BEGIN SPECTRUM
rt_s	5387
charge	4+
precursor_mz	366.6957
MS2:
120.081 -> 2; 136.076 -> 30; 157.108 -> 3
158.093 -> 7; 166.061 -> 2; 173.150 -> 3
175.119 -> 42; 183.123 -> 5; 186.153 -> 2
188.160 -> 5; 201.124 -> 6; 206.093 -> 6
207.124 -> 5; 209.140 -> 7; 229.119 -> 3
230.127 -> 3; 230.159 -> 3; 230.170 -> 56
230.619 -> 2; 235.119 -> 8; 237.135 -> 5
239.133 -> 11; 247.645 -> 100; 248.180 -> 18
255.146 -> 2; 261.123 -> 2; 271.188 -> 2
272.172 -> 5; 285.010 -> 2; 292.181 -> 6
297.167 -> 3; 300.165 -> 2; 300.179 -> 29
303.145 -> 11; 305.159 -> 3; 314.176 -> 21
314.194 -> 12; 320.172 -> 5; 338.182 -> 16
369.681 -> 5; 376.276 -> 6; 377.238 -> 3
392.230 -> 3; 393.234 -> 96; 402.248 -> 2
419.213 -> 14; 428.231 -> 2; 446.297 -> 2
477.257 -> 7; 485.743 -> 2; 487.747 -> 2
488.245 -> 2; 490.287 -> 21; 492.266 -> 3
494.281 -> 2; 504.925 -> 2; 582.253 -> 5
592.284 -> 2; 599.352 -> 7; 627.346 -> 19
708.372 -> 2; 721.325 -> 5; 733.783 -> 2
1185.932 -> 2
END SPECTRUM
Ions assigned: 175.119 = y1 +R | 494.281 = y3 +YR | 247.645 = y3²⁺ | 305.159 = y4²⁺ +D | 369.681 = y5²⁺ +E | 419.213 = y6²⁺ +V | 487.747 = y7²⁺ +H | 393.234 = b1 +[TMT6plex]-Y | 490.287 = b2 +P | 627.346 = b3 +H | 314.176 = b3²⁺ | 428.231 = b5²⁺ +VE | 485.743 = b6²⁺ +D | 157.108 = y1-H2O | 158.093 = y1-NH3 | 314.194 = y2-NH3 | 477.257 = y3-NH3 | 239.133 = y3-NH3²⁺ | 592.284 = y4-NH3 | 721.325 = y5-NH3 | 599.352 = a3 | 201.124 = int. VE-CO | 207.124 = int. PH-CO | 209.140 = int. HV-CO | 229.119 = int. VE | 235.119 = int. PH | 237.135 = int. HV | 320.172 = int. YR | 136.076 = imm Y | 230.170 = cleaved tag
Rank 1: [TMT6plex]-YPHVEDYRR
Conf.: 0.99
PTMs: a TMT 6/10/11-plex tag on the N-terminus
Formula: C63[13C]4H99N18[15N]O18
Calculated mass: 1462.7520 Da
Precursor error: +1.2 ppm
Matched intensity: 75%

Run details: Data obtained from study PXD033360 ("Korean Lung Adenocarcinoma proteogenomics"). Origin (species): Homo sapiens. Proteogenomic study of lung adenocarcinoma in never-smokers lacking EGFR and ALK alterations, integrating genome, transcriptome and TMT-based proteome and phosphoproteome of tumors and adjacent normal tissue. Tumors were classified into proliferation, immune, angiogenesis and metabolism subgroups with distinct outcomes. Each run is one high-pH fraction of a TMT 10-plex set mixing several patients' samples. Recorded for this sample: material: lung tissue; clinical group: never-smoker lung adenocarcinoma without EGFR or ALK alteration; extract: tryptic peptides, high-pH reversed-phase fraction, global proteome; fraction: 8. Digestion protease: trypsin. MS2 spectra: HCD, acquired on Q Exactive.